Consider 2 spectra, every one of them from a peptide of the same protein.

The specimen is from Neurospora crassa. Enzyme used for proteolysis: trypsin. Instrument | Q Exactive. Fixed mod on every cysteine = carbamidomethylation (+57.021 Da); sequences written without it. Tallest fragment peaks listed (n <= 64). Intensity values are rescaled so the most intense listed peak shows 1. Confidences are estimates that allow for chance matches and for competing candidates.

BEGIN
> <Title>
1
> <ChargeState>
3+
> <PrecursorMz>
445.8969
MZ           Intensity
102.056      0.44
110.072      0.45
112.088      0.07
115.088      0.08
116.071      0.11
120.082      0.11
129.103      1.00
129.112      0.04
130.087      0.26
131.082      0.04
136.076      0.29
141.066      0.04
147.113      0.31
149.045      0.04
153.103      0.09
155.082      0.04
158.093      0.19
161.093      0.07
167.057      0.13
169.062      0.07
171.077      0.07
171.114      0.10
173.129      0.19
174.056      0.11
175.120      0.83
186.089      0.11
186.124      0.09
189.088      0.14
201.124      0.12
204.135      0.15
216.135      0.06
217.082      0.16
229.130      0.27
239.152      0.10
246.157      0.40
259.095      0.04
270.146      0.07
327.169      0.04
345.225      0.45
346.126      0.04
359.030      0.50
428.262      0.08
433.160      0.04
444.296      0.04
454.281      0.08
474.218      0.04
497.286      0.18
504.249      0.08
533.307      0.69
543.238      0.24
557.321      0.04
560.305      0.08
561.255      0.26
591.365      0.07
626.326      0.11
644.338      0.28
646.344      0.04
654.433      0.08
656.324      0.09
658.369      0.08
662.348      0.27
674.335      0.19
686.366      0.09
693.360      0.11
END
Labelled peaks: 175.120 -> y1 +R | 246.157 -> y2 +A | 345.225 -> y3 +V | 533.307 -> y5 +ST | 662.348 -> y6 +E | 216.135 -> b2 +KS | 474.218 -> b4 +EE | 561.255 -> b5 +S | 674.335 -> b6 +L | 158.093 -> y1-NH3 | 229.130 -> y2-NH3 | 428.262 -> y4-H2O | 644.338 -> y6-H2O | 327.169 -> b3-H2O | 543.238 -> b5-H2O | 656.324 -> b6-H2O | 646.344 -> a6 | 346.126 -> SEE internal | 433.160 -> SEES internal | 102.056 -> immonium E | 112.088 -> immonium R-NH3
Call: KSEESLESTVAR
Match probability: 0.99

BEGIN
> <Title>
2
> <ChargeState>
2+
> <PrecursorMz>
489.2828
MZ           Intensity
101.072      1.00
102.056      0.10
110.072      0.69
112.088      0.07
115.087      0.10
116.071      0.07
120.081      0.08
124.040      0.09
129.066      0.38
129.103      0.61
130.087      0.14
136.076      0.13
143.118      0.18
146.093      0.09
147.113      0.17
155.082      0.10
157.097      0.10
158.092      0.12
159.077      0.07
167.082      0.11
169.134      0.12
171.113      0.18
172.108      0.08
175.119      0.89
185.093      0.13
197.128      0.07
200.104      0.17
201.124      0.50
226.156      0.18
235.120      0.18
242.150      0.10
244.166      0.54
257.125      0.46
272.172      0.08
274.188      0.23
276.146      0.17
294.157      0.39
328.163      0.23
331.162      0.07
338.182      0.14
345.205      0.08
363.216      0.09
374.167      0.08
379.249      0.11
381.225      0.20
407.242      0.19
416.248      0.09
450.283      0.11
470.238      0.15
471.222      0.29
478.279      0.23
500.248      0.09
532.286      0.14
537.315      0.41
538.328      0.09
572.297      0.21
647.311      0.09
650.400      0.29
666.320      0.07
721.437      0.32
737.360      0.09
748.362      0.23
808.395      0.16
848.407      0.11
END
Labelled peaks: 147.113 -> y1 +K | 244.166 -> y2 +P | 381.225 -> y3 +H | 537.315 -> y5 +GV | 650.400 -> y6 +I | 721.437 -> y7 +A | 129.066 -> b2 +GA | 257.125 -> b3 +Q | 328.163 -> b4 +A | 129.103 -> y1-H2O | 130.087 -> y1-NH3 | 226.156 -> y2-H2O | 363.216 -> y3-H2O | 101.072 -> a2 | 242.150 -> AIG internal | 294.157 -> GVH internal | 407.242 -> IGVH internal | 110.072 -> immonium H
Call: GAQAIGVHPK
Match probability: 0.99

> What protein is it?
Fatty acid synthase subunit alpha (cel-1, V5IMT9).